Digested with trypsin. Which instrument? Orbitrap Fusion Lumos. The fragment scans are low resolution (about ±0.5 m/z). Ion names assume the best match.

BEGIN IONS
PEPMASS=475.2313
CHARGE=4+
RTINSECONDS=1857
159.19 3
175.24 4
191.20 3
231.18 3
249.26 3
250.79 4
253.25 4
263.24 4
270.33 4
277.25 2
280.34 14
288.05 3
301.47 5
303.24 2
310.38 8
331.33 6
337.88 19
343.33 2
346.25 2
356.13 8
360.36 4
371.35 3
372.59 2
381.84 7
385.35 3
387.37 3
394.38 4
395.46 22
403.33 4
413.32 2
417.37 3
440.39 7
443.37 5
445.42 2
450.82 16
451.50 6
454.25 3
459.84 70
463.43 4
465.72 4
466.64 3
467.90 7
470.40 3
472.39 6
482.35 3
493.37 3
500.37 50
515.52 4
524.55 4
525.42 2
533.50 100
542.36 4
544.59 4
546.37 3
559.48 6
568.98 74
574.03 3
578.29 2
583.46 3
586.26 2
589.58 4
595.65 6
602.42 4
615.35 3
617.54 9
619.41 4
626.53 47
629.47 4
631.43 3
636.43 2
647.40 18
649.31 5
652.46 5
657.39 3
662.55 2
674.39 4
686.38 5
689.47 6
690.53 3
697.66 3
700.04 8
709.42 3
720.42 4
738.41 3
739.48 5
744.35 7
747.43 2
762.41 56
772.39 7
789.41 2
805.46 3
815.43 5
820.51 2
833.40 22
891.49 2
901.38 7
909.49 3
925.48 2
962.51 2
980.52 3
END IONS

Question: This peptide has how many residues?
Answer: Peptide length = 15 residues.

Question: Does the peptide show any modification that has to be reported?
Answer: Modifications to report: none.

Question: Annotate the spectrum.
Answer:
175.24,y1
331.33,y2
280.34,y4++
674.39,y5
337.88,y5++
789.41,y6
395.46,y6++
459.84,y7++
533.50,y8++
568.98,y9++
626.53,y10++
371.35,b3
500.37,b4
647.40,b5
762.41,b6
833.40,b7
980.52,b8
450.82,y7-H2O++
617.54,y10-H2O++
343.33,a3

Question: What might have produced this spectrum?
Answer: LRTEFDAFEDDVERR
Conf.: 99%

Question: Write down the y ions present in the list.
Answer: y1, y2, y4, y5, y6, y7, y8, y9 and y10.

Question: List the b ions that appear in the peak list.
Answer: b3, b4, b5, b6, b7 and b8.